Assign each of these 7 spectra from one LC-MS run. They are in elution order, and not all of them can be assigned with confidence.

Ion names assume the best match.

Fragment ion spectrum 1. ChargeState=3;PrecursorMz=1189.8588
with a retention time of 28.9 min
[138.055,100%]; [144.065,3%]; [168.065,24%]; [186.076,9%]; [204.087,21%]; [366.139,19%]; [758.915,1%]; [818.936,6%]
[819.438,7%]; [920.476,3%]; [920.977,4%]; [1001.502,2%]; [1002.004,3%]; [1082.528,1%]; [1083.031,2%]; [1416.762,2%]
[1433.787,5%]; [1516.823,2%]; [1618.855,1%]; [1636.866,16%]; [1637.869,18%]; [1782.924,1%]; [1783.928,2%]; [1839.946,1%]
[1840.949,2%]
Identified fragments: -
Candidate: not identified
Precursor neutral mass: 3566.555 Da

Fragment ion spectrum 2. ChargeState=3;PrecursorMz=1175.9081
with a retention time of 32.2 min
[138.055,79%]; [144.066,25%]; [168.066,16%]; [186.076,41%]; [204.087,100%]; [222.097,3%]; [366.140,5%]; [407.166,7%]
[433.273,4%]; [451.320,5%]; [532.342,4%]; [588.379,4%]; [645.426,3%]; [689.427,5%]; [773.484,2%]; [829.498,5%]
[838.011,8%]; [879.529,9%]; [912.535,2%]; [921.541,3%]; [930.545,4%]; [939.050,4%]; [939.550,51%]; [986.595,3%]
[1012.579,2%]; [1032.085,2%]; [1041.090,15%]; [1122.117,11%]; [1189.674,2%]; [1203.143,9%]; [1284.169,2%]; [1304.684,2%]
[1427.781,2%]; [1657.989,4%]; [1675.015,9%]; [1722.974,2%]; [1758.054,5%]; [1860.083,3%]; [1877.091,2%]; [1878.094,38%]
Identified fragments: 138.055 [HexNAc fragment oxonium] | 144.066 [HexNAc fragment oxonium] | 168.066 [HexNAc-2H2O oxonium] | 186.076 [HexNAc-H2O oxonium] | 204.087 [HexNAc oxonium] | 366.140 [HexHexNAc oxonium] | 433.273 [b1] | 451.320 [y1] | 532.342 [b2] | 588.379 [y2] | 645.426 [b3] | 689.427 [y3] | 773.484 [b4] | 838.011 [Y0++] | 939.550 [Y1++] | 986.595 [b6] | 1012.579 [y6-H2O] | 1041.090 [Y2++] | 1122.117 [Y3++] | 1203.143 [Y4++] | 1284.169 [Y5++] | 1675.015 [Y0] | 1878.094 [Y1]
Candidate: (+304.21)-QVIQN(+1850.69)VTHK(+304.21)
Posterior probability: 0.90
Calculated monoisotopic mass: 3524.7000 Da; Mass error: +0.7 ppm; Matched intensity: 87%; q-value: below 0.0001; Precursor neutral mass: 3524.702 Da; Stretches of unproven order: N5-V6

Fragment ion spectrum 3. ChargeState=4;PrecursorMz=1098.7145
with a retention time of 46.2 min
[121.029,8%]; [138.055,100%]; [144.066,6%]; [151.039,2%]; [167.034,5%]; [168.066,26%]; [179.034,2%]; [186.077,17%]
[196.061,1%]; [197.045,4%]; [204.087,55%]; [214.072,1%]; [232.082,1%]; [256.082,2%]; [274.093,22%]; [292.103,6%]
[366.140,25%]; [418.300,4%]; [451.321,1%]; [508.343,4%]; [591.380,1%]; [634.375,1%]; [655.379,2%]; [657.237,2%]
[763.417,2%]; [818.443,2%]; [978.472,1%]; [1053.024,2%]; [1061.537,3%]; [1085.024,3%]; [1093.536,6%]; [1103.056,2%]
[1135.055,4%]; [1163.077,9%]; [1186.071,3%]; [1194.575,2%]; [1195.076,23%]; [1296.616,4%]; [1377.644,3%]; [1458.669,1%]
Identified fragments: 138.055 [HexNAc fragment oxonium] | 144.066 [HexNAc fragment oxonium] | 168.066 [HexNAc-2H2O oxonium] | 186.077 [HexNAc-H2O oxonium] | 204.087 [HexNAc oxonium] | 274.093 [NeuAc-H2O oxonium] | 292.103 [NeuAc oxonium] | 366.140 [HexHexNAc oxonium] | 418.300 [b1] | 451.321 [y1] | 508.343 [y2] | 591.380 [y3-CH4SO] | 634.375 [b3] | 655.379 [y3] | 657.237 [HexHexNAcNeuAc oxonium] | 763.417 [b4] | 818.443 [y4] | 978.472 [y5] | 1093.536 [Y0++] | 1195.076 [Y1++] | 1296.616 [Y2++] | 1377.644 [Y3++] | 1458.669 [Y4++]
Candidate: (+304.21)-ISEEN(+2204.77)ETTC(+57.02)YM(+15.99)GK(+304.21) picked at isotope +1
Posterior probability: 0.90
Calculated monoisotopic mass: 4389.8253 Da; Matched intensity: 85%; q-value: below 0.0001; Precursor neutral mass: 4390.829 Da (M+1 peak); Stretches of unproven order: S2-E3, N5-T8

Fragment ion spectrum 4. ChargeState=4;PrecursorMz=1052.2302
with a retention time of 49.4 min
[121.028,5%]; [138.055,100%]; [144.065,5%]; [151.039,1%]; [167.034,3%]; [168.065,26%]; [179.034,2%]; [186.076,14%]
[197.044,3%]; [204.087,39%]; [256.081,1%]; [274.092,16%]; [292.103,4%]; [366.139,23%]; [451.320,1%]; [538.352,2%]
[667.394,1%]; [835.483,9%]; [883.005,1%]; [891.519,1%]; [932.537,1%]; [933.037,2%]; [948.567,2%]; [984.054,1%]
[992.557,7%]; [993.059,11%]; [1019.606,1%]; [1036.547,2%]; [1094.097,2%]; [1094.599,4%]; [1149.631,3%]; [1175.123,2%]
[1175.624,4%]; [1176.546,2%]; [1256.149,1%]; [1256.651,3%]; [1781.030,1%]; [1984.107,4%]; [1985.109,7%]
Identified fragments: 138.055 [HexNAc fragment oxonium] | 144.065 [HexNAc fragment oxonium] | 168.065 [HexNAc-2H2O oxonium] | 186.076 [HexNAc-H2O oxonium] | 204.087 [HexNAc oxonium] | 274.092 [NeuAc-H2O oxonium] | 292.103 [NeuAc oxonium] | 366.139 [HexHexNAc oxonium] | 451.320 [y1] | 538.352 [y2] | 667.394 [y3] | 835.483 [y5] | 948.567 [y6] | 992.557 [Y1++] | 993.059 [Y1++ iso1] | 1019.606 [y7] | 1094.097 [Y2++] | 1094.599 [Y2++ iso1] | 1175.123 [Y3++] | 1175.624 [Y3++ iso1] | 1256.149 [Y4++] | 1256.651 [Y4++ iso1] | 1781.030 [Y0] | 1984.107 [Y1] | 1985.109 [Y1 iso1]
Candidate: (+304.21)-NETLALPAESK(+304.21) carrying about 2425 Da of N-glycan of unsettled composition
Posterior probability: 0.90
Precursor neutral mass: 4204.892 Da

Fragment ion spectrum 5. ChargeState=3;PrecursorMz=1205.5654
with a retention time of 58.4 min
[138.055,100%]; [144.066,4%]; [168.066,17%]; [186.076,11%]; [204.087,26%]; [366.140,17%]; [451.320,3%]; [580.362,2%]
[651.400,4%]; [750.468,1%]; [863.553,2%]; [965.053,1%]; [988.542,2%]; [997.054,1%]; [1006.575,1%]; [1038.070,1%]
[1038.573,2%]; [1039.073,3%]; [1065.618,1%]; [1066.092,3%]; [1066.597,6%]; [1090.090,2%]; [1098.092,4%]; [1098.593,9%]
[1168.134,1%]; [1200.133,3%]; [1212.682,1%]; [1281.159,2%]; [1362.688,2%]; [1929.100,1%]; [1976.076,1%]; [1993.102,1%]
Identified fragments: -
Candidate: no confident match
Precursor neutral mass: 3613.674 Da

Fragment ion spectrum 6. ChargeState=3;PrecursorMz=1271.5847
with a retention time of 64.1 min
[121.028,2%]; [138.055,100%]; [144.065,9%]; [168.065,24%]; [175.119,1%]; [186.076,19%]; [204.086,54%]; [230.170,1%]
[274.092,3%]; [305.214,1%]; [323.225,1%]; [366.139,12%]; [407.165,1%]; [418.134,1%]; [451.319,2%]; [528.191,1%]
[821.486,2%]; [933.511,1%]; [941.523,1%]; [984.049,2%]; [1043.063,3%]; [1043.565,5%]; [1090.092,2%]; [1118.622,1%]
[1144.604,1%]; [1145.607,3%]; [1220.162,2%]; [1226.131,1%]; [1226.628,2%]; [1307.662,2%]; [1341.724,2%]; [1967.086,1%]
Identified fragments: -
Candidate: unidentified
Precursor neutral mass: 3811.732 Da

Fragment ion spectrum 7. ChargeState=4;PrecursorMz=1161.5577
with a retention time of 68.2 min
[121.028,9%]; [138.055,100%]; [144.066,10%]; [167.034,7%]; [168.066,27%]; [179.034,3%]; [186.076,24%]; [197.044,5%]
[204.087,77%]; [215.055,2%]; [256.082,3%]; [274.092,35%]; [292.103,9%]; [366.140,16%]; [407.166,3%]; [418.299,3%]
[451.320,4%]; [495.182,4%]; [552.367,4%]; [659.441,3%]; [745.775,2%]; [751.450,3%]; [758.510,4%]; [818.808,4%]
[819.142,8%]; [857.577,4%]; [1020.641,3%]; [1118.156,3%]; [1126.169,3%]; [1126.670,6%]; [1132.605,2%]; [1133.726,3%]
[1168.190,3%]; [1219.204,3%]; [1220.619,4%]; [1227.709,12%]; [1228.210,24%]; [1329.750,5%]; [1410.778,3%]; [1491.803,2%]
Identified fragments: -
Candidate: no confident match
Precursor neutral mass: 4642.202 Da

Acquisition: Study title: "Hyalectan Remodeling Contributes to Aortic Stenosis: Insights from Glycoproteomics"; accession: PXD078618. organism=Homo sapiens. Glycoproteomic profiling of human aortic valve leaflets to study extracellular matrix and proteoglycan (hyalectan) remodeling in calcific aortic valve disease. Control valves from transplant donors were compared with noncalcified and calcified regions of diseased valves, multiplexed by TMTpro labelling with a pooled reference channel. Sample details: material: aortic valve leaflet; extract: guanidine HCl extract, glycopeptide enriched (HILIC-Z); multiplexed groups: control valve, noncalcified and calcified regions of diseased valve, pooled reference. The peptides come from proteins digested with trypsin. Setup: Orbitrap Ascend, HCD.